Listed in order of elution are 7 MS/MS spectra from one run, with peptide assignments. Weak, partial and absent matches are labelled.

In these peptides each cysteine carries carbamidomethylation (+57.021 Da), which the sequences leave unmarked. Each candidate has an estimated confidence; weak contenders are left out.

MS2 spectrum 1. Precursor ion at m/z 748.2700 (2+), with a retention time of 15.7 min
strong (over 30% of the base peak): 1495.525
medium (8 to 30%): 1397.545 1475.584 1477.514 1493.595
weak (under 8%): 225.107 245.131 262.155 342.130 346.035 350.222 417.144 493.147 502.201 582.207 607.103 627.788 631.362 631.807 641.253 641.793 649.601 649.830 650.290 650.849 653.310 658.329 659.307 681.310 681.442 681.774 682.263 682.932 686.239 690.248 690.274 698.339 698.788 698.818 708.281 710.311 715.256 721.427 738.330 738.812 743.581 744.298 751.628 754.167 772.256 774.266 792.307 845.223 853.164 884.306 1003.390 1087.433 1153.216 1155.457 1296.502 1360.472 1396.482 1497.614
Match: HS[+79.9663]STPNSS[+79.9663]EFSR
Reliability: long shot, 25%
Could also be: HS[+79.9663]STPNS[+79.9663]SEFSR - long shot, 15%; HSST[+79.9663]PNSS[+79.9663]EFSR - long shot, 15%; HSS[+79.9663]TPNSS[+79.9663]EFSR - long shot, 10%
Localization is not certain.
Annotated peaks, taking the likeliest candidate: 262.155: y2, 493.147: b4, 502.201: y8^2, 686.239: b6-H2O, 792.307: y6, 1003.390: y8, 1087.433: y9-NH3, 1495.525: precursor

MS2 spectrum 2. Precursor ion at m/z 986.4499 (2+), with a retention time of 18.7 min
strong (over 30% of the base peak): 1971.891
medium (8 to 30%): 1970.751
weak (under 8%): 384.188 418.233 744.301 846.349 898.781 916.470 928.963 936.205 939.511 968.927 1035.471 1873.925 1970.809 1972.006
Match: KDAPTS[+79.9663]PASVASSSSTPSSK
Reliability: long shot, 15%
Could also be: KDAPTSPASVASSSST[+79.9663]PSSK - long shot, 10%; KDAPTSPAS[+79.9663]VASSSSTPSSK - long shot, 5%; KDAPTSPASVAS[+79.9663]SSSTPSSK - long shot, 5%
Localization is not certain.
Annotated peaks, taking the likeliest candidate: 418.233: y4, 1971.891: precursor

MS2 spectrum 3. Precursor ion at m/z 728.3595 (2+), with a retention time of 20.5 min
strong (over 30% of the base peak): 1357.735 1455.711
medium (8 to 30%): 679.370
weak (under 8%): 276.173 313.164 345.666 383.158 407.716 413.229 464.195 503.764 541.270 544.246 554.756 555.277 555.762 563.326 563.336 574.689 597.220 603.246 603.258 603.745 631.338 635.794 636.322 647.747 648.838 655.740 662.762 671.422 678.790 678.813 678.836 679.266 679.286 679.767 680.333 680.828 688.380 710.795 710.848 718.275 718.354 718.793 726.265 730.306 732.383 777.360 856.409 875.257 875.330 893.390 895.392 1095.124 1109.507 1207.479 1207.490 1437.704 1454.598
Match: RSSQGPT[+79.9663]VPPPPR
Reliability: long shot, 35%
Could also be: RSS[+79.9663]QGPTVPPPPR - long shot, 15%; RS[+79.9663]SQGPTVPPPPR - long shot, 10%
Localization is not certain.
Annotated peaks, taking the likeliest candidate: 313.164: b3-H2O, 544.246: b10^2, 554.756: y10-NH3^2, 563.326: y5, 679.370: precursor-H3PO4^2, 893.390: b8, 1455.711: precursor

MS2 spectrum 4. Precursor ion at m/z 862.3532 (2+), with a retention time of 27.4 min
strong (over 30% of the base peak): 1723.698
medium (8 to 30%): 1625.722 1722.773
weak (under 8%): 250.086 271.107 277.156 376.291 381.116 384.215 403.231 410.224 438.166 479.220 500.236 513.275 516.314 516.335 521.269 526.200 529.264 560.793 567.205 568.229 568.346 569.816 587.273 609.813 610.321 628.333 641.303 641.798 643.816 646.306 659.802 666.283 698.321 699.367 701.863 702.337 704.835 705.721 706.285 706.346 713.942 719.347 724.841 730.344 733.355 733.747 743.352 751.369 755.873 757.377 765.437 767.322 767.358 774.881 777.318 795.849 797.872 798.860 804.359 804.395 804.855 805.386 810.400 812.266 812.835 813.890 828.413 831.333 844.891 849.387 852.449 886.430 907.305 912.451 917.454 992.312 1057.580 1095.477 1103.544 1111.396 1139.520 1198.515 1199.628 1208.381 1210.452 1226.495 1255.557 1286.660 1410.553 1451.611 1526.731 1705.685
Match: RTTS[+79.9663]PSS[+79.9663]DTDLLDR
Reliability: long shot, 30%
Could also be: RTTS[+79.9663]PS[+79.9663]SDTDLLDR - long shot, 25%; RT[+79.9663]TSPSS[+79.9663]DTDLLDR - long shot, 10%; RT[+79.9663]TSPS[+79.9663]SDTDLLDR - long shot, 5%
Localization is not certain.
Annotated peaks, taking the likeliest candidate: 403.231: y3, 516.314: y4, 526.200: b4, 992.312: b8, 1198.515: y10, 1208.381: b10, 1451.611: b13-H3PO4, 1723.698: precursor

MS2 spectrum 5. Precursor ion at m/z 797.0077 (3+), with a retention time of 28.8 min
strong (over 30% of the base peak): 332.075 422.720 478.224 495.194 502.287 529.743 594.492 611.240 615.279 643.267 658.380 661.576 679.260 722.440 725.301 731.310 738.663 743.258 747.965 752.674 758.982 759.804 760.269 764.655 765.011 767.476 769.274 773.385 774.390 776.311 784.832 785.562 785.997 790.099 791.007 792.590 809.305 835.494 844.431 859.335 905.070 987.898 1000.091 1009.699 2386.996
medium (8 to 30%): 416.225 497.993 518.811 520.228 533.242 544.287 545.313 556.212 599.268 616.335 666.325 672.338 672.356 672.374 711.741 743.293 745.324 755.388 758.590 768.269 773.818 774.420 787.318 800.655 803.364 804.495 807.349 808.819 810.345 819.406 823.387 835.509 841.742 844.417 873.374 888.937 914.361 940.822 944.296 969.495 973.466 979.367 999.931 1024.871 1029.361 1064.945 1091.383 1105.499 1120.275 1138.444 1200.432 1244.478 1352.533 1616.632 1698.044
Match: KMEEEGVS[+79.9663]VSEMEATGAQGPSR
Reliability: toss-up, 60%
Could also be: KMEEEGVSVS[+79.9663]EMEATGAQGPSR - long shot, 30%
Localization is not certain.
Annotated peaks, taking the likeliest candidate: 416.225: y4, 422.720: y9^2, 478.224: y10-H2O^2, 529.743: b10-H3PO4^2, 544.287: y5, 643.267: b11^2, 672.338: y7, 755.388: y8-H2O, 773.385: y8, 784.832: y15-H2O^2, 791.007: precursor-H2O^3, 803.364: b7, 808.819: b14^2, 810.345: b15-H3PO4^2, 844.431: y9, 859.335: b15^2, 914.361: b17-H2O^2, 973.466: y10, 1138.444: b10-H2O, 1616.632: b14

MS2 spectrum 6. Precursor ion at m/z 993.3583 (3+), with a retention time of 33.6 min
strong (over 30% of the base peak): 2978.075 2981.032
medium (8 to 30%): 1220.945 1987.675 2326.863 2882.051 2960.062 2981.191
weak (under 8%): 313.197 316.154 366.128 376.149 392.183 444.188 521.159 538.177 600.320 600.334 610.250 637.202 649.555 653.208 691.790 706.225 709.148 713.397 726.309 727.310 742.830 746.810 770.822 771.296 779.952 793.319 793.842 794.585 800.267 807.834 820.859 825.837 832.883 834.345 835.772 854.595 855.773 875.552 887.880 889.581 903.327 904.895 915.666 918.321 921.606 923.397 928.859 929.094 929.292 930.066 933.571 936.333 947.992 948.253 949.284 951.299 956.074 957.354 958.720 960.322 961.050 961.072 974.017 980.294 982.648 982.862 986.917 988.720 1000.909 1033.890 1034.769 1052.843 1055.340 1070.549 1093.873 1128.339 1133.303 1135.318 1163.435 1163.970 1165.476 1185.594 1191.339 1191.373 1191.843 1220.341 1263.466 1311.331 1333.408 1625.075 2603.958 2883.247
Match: DGDSYDPY[+79.9663]DFSDTEEEM[+15.9949]PQVHT[+79.9663]PK
Reliability: long shot, 25%
Could also be: DGDSYDPYDFS[+79.9663]DTEEEM[+15.9949]PQVHT[+79.9663]PK - long shot, 15%; DGDSYDPYDFSDT[+79.9663]EEEM[+15.9949]PQVHT[+79.9663]PK - long shot, 15%
Localization is not certain.
Annotated peaks, taking the likeliest candidate: 538.177: b5, 653.208: b6, 1163.435: y18^2, 1220.945: y19^2, 2603.958: y20, 2978.075: precursor

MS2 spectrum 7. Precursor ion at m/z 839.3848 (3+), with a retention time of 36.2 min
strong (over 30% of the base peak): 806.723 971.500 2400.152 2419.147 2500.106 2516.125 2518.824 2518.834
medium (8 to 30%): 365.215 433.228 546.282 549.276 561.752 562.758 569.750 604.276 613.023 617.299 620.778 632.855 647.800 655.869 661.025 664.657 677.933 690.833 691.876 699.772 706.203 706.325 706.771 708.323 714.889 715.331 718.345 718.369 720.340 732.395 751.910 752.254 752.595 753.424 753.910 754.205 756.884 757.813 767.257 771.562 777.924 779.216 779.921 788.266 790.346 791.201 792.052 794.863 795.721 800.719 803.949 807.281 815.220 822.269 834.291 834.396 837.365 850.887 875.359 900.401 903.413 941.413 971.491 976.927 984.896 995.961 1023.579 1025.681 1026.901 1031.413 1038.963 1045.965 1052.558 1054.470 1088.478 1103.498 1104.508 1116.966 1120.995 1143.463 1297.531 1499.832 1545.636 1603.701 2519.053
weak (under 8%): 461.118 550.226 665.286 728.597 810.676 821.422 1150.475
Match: EPALPLEPDSGGNTS[+79.9663]PGVTANGEAR
Reliability: toss-up, 55%
Annotated peaks: 569.750: y11^2, 617.299: y6, 718.345: y7, 732.395: b7-H2O, 806.723: precursor-H3PO4^3, 875.359: y18-NH3^2, 971.491: y10, 1545.636: b15, 2516.125: precursor

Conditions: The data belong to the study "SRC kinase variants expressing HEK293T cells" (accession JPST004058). Derived from Homo sapiens. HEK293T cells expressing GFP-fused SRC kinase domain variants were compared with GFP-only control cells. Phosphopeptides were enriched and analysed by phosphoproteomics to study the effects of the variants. Sample conditions: strain: HEK293T; material: cell lysate; extract: TiO2 phosphopeptide enrichment; genotype: GFP only (control). Protein cleavage by trypsin.